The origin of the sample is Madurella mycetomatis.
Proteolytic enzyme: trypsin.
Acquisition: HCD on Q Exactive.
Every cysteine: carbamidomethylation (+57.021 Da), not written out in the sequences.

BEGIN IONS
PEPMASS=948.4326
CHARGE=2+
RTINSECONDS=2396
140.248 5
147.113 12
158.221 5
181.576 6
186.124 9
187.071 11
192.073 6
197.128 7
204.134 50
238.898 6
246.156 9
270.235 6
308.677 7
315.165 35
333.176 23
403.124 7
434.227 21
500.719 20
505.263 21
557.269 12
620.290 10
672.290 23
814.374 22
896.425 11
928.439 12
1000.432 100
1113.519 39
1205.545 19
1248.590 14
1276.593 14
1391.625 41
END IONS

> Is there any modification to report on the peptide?
Modifications to report: none.

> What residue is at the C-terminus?
K, that is, lysine.

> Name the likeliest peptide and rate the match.
ADVDRDVNDLYDATEGK
Match confidence: 0.99

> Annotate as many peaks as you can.
b(9) 1000.43 | y(2) 204.13 | b(12) 1391.63 | b(10) 1113.52 | y(3)-H2O 315.17 | y(3) 333.18 | b(6) 672.29 | y(4) 434.23 | y(5) 505.26 | b(9)++ 500.72 | a(11) 1248.59 | b(11) 1276.59 | b(5) 557.27 | y(1) 147.11 | b(2) 187.07 | y(8) 896.43 | y(6) 620.29 | y(2)-H2O 186.12